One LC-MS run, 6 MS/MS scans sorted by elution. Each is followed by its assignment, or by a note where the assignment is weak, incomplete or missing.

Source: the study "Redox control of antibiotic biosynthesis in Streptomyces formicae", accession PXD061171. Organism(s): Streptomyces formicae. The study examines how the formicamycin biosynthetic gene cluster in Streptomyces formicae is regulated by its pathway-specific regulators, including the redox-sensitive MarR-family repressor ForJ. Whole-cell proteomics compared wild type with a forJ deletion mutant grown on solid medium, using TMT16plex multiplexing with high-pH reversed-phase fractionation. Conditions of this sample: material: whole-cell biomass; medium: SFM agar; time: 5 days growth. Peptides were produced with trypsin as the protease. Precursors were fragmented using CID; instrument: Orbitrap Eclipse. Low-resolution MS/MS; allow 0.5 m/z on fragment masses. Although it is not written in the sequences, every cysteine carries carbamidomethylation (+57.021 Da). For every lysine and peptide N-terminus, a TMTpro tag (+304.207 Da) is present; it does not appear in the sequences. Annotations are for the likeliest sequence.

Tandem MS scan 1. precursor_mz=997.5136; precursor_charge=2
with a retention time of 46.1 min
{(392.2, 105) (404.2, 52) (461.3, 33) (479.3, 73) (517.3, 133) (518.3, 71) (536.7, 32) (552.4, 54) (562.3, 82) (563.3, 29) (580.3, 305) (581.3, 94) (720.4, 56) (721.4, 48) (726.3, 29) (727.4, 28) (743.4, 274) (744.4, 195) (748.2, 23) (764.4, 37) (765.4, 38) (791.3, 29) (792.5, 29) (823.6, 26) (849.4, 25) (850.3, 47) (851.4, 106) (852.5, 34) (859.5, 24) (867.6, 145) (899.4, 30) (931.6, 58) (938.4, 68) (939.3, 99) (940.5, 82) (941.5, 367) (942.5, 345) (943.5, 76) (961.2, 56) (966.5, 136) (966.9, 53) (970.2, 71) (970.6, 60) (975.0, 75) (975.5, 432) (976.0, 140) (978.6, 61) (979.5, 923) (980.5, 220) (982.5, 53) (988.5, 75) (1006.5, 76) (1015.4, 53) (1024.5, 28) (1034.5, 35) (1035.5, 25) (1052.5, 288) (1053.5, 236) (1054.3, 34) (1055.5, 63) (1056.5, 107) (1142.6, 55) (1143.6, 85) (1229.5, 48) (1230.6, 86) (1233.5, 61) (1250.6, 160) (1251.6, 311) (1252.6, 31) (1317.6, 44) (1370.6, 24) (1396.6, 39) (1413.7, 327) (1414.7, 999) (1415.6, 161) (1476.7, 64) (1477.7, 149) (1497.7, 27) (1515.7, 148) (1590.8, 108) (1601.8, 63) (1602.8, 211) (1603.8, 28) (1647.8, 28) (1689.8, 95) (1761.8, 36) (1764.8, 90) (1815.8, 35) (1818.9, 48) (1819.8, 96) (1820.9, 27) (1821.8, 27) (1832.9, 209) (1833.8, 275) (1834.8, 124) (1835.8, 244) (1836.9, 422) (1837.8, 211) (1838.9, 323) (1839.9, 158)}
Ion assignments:
404.2  y4
517.3  y5
743.4  y7
941.5  y9
1055.5  y10
1142.6  y11
1413.7  y14
1601.8  y16
392.2  b1
479.3  b2
580.3  b3
764.4  b5
851.4  b6
938.4  b7
1052.5  b8
1250.6  b10
1476.7  b12
1818.9  b16
726.3  y7-NH3
1396.6  y14-NH3
1497.7  y15-NH3
461.3  b2-H2O
562.3  b3-H2O
1034.5  b8-H2O
1233.5  b10-NH3
552.4  a3
823.6  a6
1024.5  a8
563.3  b3-H2O M+1
581.3  b3 M+1
852.5  b6 M+1
1053.5  b8 M+1
Likeliest peptide: SSTPSSSNPTPEIGTAR as its M+1 isotope - fairly high; else SSTPSSSN(deam)PTPEIGTAR - very low
The 1 Da shift has two readings: isotope or deamidation.
Monoisotopic mass: 1992.0085 Da; Share of listed intensity explained: 27%; Bonds covered: 11 of 16; Taxon: Streptomyces formicae; Order not shown by the fragments: P4-S5, P9-T10, P11-E12, G14-A16

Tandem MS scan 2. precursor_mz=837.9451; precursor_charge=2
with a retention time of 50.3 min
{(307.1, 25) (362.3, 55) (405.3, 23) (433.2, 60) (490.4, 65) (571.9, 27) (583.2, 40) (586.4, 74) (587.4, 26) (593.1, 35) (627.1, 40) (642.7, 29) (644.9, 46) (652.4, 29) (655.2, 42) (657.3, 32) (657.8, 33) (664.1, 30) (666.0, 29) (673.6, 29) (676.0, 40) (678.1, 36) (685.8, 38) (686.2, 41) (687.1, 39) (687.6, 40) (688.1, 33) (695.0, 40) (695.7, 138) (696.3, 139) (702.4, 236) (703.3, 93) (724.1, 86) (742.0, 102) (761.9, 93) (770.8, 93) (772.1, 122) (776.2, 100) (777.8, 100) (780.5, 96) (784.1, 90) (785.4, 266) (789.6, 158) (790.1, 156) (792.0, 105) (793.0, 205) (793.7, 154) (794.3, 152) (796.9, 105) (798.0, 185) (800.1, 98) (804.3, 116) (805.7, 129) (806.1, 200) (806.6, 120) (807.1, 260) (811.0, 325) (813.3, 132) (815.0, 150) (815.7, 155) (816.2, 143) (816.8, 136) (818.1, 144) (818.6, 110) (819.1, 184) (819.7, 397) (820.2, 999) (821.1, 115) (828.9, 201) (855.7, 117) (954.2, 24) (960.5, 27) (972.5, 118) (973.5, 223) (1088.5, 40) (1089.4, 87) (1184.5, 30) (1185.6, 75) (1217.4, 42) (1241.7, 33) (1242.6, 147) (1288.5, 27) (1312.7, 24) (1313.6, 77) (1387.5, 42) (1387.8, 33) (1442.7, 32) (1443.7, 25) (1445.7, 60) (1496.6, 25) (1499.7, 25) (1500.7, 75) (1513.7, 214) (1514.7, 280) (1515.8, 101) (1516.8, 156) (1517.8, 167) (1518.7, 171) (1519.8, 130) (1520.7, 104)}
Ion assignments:
586.4  y5
973.5  y8
1088.5  y9
1185.6  y10
1242.6  y11
1313.6  y12
657.3  y12++
362.3  b1
433.2  b2
490.4  b3
702.4  b5
960.5  b7
1089.4  b8
1217.4  b9
1288.5  b10
1387.8  b11
1500.7  b12
405.3  a2
828.9  precursor-H2O++
703.3  b5 M+1
Likeliest peptide: GAGPDEQ(deam)EQAVLR - low

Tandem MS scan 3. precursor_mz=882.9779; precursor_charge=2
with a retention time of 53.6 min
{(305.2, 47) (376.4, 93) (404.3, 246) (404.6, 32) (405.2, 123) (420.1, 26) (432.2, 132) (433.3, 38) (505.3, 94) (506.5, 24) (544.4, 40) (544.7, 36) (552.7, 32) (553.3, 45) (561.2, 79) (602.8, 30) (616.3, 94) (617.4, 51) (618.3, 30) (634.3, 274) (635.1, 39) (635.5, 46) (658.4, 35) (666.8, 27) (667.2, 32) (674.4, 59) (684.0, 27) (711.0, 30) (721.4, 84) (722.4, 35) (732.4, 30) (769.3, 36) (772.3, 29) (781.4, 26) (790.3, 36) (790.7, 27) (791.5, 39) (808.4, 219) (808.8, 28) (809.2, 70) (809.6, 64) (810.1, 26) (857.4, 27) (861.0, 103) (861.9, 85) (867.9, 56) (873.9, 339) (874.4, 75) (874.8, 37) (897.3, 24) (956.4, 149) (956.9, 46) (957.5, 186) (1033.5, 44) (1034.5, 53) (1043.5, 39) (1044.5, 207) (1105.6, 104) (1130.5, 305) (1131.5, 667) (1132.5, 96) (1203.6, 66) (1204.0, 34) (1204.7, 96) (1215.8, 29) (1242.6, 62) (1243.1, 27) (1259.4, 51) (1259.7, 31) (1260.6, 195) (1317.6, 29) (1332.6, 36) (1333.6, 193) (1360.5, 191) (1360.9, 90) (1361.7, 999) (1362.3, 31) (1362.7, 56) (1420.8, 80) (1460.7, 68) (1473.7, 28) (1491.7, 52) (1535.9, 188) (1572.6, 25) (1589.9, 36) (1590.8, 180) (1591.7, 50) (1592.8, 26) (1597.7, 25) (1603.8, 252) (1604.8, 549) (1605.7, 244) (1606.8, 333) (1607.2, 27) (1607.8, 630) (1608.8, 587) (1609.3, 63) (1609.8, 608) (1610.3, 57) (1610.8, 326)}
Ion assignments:
432.2  y4
561.2  y5
957.5  y9
1044.5  y10
1131.5  y11
1260.6  y12
1361.7  y13
404.3  b1
505.3  b2
634.3  b3
721.4  b4
808.4  b5
1034.5  b7
1105.6  b8
1204.7  b9
1333.6  b10
1420.8  b11
1491.7  b12
1590.8  b13
1242.6  y12-H2O
616.3  b3-H2O
1473.7  b12-H2O
376.4  a1
873.9  precursor-H2O++
433.3  y4 M+1
506.5  b2 M+1
722.4  b4 M+1
1132.5  y11 M+1
1591.7  b13 M+1
Likeliest peptide: VTESSPQ(deam)AVESAVR - fairly high
Monoisotopic mass: 1763.9226 Da; Precursor mass error: +10.6 ppm; Share of listed intensity explained: 42%; Bonds covered: 12 of 13; Taxon: Streptomyces formicae; Order not shown by the fragments: P6-Q7

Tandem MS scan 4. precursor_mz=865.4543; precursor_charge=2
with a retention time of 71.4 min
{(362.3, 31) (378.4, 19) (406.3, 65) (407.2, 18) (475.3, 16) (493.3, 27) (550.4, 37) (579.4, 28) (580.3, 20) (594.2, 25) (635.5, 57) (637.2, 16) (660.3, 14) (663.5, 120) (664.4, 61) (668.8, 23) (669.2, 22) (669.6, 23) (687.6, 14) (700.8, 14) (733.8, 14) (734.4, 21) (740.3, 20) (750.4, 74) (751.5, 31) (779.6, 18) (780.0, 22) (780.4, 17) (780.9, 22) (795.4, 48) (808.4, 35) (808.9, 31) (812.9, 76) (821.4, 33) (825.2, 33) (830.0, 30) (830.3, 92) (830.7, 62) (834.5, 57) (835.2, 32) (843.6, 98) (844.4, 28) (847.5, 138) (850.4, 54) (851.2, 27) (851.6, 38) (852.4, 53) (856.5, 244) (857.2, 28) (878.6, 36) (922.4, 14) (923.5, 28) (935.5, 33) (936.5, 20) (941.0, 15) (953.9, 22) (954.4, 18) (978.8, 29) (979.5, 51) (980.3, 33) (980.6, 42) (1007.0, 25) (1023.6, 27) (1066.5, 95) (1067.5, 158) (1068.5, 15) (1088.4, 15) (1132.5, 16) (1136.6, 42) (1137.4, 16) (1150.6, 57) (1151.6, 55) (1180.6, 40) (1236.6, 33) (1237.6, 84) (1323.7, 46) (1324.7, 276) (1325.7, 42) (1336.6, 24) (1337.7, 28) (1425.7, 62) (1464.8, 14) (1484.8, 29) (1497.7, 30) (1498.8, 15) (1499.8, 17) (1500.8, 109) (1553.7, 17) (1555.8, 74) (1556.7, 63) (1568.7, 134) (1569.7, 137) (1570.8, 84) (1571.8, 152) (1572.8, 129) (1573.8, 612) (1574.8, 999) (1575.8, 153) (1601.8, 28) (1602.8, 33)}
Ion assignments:
579.4  y4
979.5  y9
1066.5  y10
1236.6  y12
1323.7  y13
406.3  b1
493.3  b2
550.4  b3
663.5  b4
750.4  b5
878.6  b7
935.5  b8
1150.6  b10
1336.6  b11
834.5  y7-NH3
635.5  a4
407.2  b1 M+1
664.4  b4 M+1
751.5  b5 M+1
936.5  b8 M+1
Likeliest peptide: TSGLSGAGSQWFAR as its M+1 isotope - medium; else TSGLSGAGSQ(deam)WFAR - very low
The 1 Da shift has two readings: isotope or deamidation.
Taxon: Streptomyces formicae

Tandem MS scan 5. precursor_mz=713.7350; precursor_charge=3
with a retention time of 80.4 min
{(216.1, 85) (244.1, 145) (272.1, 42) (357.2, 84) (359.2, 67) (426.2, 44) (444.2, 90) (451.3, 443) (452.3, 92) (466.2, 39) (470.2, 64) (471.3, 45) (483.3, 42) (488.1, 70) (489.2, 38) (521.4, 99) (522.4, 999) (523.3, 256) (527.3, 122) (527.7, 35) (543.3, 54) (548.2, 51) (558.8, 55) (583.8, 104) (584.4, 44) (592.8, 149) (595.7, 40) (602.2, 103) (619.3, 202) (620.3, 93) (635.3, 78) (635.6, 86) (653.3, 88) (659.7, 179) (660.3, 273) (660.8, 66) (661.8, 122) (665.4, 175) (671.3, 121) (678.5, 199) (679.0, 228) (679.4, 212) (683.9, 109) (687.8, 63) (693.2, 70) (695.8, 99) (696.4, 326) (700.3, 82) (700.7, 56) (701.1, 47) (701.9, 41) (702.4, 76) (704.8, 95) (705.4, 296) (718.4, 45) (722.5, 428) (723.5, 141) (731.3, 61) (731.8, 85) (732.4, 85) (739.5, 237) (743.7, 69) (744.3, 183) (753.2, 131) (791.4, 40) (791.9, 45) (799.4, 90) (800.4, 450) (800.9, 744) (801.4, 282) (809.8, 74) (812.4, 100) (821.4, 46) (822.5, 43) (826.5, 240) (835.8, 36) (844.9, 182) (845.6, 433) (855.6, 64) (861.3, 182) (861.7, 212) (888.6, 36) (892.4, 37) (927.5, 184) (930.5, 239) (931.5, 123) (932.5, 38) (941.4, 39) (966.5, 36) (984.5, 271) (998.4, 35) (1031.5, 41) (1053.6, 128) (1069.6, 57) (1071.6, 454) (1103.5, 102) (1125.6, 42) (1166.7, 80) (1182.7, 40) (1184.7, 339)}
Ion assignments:
451.3  y1
522.4  y2
722.5  y4
661.8  y10++
548.2  b2
619.3  b3
930.5  b6
1031.5  b7
660.3  b10++
844.9  b14++
799.4  b5-H2O
700.3  b11-H2O++
800.4  b13-H2O++
452.3  y1 M+1
523.3  y2 M+1
620.3  b3 M+1
723.5  y4 M+1
931.5  b6 M+1
Likeliest peptide: WGAPTITN(deam)DGVSIAK - fairly high
Monoisotopic mass: 2138.1869 Da; Precursor mass error: -1.7 ppm; Share of listed intensity explained: 31%; Bonds covered: 9 of 14; Order not shown by the fragments: W1-G2, P4-T5, N8-G10, S12-I13

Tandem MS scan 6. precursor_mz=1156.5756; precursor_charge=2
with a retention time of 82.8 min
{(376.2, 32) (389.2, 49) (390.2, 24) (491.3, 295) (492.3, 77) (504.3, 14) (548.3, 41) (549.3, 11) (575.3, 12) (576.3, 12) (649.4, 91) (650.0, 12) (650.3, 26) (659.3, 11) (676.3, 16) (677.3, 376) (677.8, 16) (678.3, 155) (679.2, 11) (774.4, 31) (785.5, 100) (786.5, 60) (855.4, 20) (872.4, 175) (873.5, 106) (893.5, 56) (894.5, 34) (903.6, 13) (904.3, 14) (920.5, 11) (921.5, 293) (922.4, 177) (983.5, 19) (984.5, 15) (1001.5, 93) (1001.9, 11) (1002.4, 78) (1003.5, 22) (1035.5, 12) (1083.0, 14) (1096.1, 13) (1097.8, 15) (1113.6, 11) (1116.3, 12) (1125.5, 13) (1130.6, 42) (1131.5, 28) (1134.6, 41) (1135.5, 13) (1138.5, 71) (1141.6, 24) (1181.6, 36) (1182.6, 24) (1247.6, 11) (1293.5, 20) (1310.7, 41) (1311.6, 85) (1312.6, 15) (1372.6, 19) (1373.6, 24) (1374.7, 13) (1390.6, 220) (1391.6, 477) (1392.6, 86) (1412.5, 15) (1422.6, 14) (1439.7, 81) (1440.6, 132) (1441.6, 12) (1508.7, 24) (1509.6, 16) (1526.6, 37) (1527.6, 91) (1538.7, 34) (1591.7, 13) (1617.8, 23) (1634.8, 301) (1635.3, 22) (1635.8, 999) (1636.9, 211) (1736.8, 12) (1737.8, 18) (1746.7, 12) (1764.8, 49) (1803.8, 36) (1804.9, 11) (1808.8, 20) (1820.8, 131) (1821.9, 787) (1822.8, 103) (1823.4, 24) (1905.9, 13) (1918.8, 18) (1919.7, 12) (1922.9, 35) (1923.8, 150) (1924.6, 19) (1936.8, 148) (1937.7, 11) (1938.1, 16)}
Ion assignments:
389.2  y3
504.3  y4
575.3  y5
785.5  y7
872.4  y8
1001.5  y9
1130.6  y10
1390.6  y12
1634.8  y14
1820.8  y16
376.2  b1
491.3  b2
548.3  b3
677.3  b4
774.4  b5
921.5  b6
1181.6  b8
1310.7  b9
1439.7  b10
1526.6  b11
1736.8  b13
1922.9  b15
855.4  y8-NH3
1373.6  y12-NH3
1617.8  y14-NH3
1803.8  y16-NH3
1508.7  b11-H2O
649.4  a4
893.5  a6
492.3  b2 M+1
549.3  b3 M+1
786.5  y7 M+1
873.5  y8 M+1
922.4  b6 M+1
1131.5  y10 M+1
1182.6  b8 M+1
1374.7  y12-NH3 M+1
1509.6  b11-H2O M+1
1804.9  y16-NH3 M+1
Likeliest peptide: ADGEPFPYEESPLADTLR as its M+1 isotope - high
Monoisotopic mass: 2310.1340 Da; Share of listed intensity explained: 42%; Bonds covered: 13 of 17; Taxon: Streptomyces formicae; Order not shown by the fragments: P7-Y8, P12-L13, T16-R18